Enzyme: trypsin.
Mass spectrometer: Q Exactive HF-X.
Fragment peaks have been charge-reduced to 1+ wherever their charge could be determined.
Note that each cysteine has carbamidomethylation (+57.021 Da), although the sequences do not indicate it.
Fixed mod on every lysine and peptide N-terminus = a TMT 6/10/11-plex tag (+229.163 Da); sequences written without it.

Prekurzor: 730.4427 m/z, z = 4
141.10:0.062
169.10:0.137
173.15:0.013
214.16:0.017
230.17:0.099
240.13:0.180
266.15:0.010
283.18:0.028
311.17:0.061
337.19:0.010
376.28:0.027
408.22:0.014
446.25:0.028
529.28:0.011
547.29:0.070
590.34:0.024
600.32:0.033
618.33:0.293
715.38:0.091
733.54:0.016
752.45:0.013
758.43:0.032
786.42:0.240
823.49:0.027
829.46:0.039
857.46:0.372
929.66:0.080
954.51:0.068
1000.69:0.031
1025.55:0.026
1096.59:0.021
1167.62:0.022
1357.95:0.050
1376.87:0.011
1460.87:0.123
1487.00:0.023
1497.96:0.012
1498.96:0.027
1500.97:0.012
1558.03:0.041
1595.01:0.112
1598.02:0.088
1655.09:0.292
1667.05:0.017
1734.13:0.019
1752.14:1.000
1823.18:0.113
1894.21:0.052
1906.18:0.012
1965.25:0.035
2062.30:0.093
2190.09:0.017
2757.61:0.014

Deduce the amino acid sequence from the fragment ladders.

Precursor at m/z 730.4427 and 4+, hence neutral mass 2917.742 Da.

The y series goes from the C-terminus, and its starting value is water plus a proton (19.018):
y1 376.28: +357.26 = K(+229.16)
y2 733.54: +357.26 = K(+229.16)
y4 929.66: +196.12 = a gap that could be P + V
y5 1000.69: +71.03 = A
y6 1357.95: +357.26 = K(+229.16)
y7 1487.00: +129.05 = E
y8 1558.03: +71.03 = A
y9 1655.09: +97.06 = P
y10 1752.14: +97.05 = P
y11 1823.18: +71.04 = A
y12 1894.21: +71.03 = A
y13 1965.25: +71.04 = A
y14 2062.30: +97.05 = P
Delta (MH+ - last y): 856.45 = a gap (residues unknown)

b ions in order from the N-terminus, measured from a proton (1.007):
b2 446.25: +445.24 = a gap that could be D + T, or E + S, after taking off the terminal +229.16
b3 547.29: +101.04 = T
b4 618.33: +71.04 = A
b5 715.38: +97.05 = P
b6 786.42: +71.04 = A
b7 857.46: +71.04 = A
b8 954.51: +97.05 = P
b9 1025.55: +71.04 = A
b10 1096.59: +71.04 = A
b11 1167.62: +71.03 = A

So far the sequence reads [445.24]TAPAAPAAAPPAEKA[196.12]KK, with masses in place of the unread parts.

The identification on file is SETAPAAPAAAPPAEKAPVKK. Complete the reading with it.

- [TMT6plex]-SE: calculated 445.238, observed 445.24
- PV: calculated 196.121, observed 196.12
Peptide mass: 2917.741 Da (calculated).

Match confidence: 0.99
Fragment matches:
y1+ 376.28
y2+ 733.54
y4+ 929.66
y5+ 1000.69
y6+ 1357.95
y7+ 1487.00
y8+ 1558.03
y9+ 1655.09
y10+ 1752.14
y11+ 1823.18
y12+ 1894.21
y13+ 1965.25
y14+ 2062.30
b2+ 446.25
b3+ 547.29
b4+ 618.33
b5+ 715.38
b6+ 786.42
b7+ 857.46
b8+ 954.51
b9+ 1025.55
b10+ 1096.59
b11+ 1167.62
y10-H2O+ 1734.13
b3-H2O+ 529.28
b4-H2O+ 600.32
a4+ 590.34
a6+ 758.43
a7+ 829.46
internal AP-CO 141.10
internal AP 169.10
internal APA 240.13
internal APP 266.15
internal APAA 311.17
internal PAAP 337.19
internal PAAPA 408.22
internal PPAEK 752.45
internal PPAEKA 823.49
tag ion 230.17